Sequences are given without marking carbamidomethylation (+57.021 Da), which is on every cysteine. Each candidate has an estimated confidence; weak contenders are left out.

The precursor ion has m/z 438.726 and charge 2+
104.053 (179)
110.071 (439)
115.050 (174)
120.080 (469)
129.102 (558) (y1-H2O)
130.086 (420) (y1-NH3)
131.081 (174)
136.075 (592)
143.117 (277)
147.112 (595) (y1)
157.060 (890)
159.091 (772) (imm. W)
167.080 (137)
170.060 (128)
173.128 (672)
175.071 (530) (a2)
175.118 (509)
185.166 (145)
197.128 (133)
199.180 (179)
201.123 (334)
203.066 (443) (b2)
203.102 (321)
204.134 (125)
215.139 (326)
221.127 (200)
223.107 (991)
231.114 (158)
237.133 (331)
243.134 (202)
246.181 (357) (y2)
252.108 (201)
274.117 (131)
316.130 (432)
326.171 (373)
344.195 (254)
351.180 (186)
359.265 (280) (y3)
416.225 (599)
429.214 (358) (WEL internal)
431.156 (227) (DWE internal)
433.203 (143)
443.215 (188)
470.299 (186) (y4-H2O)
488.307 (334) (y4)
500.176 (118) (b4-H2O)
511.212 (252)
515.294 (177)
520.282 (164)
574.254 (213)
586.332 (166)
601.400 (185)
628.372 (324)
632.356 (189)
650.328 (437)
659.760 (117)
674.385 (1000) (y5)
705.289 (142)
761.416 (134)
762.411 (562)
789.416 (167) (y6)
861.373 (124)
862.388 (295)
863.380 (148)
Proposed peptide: SDWELVK - 99%
Mods: none; Molecular formula: C40H61N9O13; Theoretical neutral mass: 875.4389 Da; Explained intensity: 31%; Bond coverage: 6 of 6; Precursor neutral mass: 875.437 Da; Stretches of unproven order: none

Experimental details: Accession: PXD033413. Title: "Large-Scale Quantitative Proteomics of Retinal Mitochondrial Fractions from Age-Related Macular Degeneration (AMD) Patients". Source species: Homo sapiens. Sample details: material: retinal pigment epithelium, organelle-enriched fraction; clinical group: no AMD (Minnesota Grading System stage 1). The protease used was trypsin. MS used: Orbitrap Fusion Lumos.